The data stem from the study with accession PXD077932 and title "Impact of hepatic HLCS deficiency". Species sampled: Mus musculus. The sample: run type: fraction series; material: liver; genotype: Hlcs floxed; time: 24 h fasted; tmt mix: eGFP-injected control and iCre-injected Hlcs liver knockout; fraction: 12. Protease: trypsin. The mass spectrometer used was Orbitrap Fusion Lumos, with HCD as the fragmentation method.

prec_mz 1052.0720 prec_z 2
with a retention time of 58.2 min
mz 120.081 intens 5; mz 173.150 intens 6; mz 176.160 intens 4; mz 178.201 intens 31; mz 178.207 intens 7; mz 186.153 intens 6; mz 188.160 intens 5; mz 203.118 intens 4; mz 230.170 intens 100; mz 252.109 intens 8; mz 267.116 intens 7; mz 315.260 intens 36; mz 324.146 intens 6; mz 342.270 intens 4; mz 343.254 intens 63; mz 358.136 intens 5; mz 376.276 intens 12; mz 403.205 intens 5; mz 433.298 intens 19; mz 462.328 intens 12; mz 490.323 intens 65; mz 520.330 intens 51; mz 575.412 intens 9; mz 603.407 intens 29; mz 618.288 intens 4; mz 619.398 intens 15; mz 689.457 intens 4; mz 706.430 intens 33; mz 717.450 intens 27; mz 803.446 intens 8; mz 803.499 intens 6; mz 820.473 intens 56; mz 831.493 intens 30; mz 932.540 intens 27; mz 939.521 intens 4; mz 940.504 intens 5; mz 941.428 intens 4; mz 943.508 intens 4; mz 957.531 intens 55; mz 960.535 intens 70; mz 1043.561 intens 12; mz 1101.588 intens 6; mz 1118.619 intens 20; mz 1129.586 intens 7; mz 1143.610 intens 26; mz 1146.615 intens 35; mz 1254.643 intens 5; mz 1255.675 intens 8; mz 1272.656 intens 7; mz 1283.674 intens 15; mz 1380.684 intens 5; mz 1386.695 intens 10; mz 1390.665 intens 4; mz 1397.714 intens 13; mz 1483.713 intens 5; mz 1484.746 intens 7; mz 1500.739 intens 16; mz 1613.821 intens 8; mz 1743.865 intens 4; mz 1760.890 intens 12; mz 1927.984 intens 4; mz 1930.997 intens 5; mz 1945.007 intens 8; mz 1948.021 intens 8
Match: (tmt)-IFINNEWHNSVSGK(tmt) [99%]
Calculated monoisotopic mass: 2102.1315 Da | Explained intensity: 89% | Backbone bonds with an ion: 13 of 13 | Protein match: Aldehyde dehydrogenase 1A1 (Aldh1a1, P24549) | Position in protein: 23-36
Interpreted peaks: 120.081 = immonium F, 230.170 = tag ion, 252.109 = HN internal, 315.260 = a1, 324.146 = WH internal, 343.254 = b1, 358.136 = NNE internal, 376.276 = y1, 433.298 = y2, 462.328 = a2, 490.323 = b2, 520.330 = y3, 575.412 = a3, 603.407 = b3, 619.398 = y4, 689.457 = a4, 706.430 = y5, 717.450 = b4, 803.446 = y6-NH3, 803.499 = a5, 820.473 = y6, 831.493 = b5, 932.540 = a6, 939.521 = y7-H2O, 940.504 = y7-NH3, 943.508 = b6-NH3, 957.531 = y7, 960.535 = b6, 1043.561 = prec-NH3(2+), 1118.619 = a7, 1129.586 = b7-NH3, 1143.610 = y8, 1146.615 = b7, 1254.643 = y9-H2O, 1255.675 = a8, 1272.656 = y9, 1283.674 = b8, 1380.684 = b9-NH3, 1386.695 = y10, 1397.714 = b9, 1483.713 = y11-NH3, 1484.746 = b10, 1500.739 = y11, 1613.821 = y12, 1743.865 = y13-NH3, 1760.890 = y13